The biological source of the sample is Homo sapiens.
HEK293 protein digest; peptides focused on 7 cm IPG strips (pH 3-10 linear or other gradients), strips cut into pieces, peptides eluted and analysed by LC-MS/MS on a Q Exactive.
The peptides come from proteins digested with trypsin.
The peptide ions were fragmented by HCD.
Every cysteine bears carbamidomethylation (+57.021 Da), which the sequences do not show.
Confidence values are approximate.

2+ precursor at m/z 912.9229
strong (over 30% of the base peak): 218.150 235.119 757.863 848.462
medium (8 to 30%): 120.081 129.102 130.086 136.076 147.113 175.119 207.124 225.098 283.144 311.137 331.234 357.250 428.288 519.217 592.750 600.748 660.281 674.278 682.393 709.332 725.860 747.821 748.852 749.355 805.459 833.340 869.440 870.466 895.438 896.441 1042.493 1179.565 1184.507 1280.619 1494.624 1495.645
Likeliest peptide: FYPHTHNMDGFFIAK (secure)
Molecular formula: C87H117N21O21S
Calculated monoisotopic mass: 1823.8454 Da
Error: -7.7 ppm
Share of listed intensity explained: 59%
Organism: Homo sapiens
Residues whose order the peaks leave open: F1-Y2, N7-D9
Fragment annotation:
147.113  y(1) +K
218.150  y(2) +A
331.234  y(3) +I
682.393  y(6) +GFF
1042.493  y(9) +NMD
1179.565  y(10) +H
1280.619  y(11) +T
709.332  y(12)++ +H
757.863  y(13)++ +P
311.137  b(2) +FY
600.748  b(10)++
674.278  b(11)++ +F
1494.624  b(12) +F
747.821  b(12)++
129.102  y(1)-H2O
130.086  y(1)-NH3
748.852  y(13)-H2O++
749.355  y(13)-NH3++
283.144  a(2)
207.124  internal PH-CO
235.119  internal PH
120.081  imm F
136.076  imm Y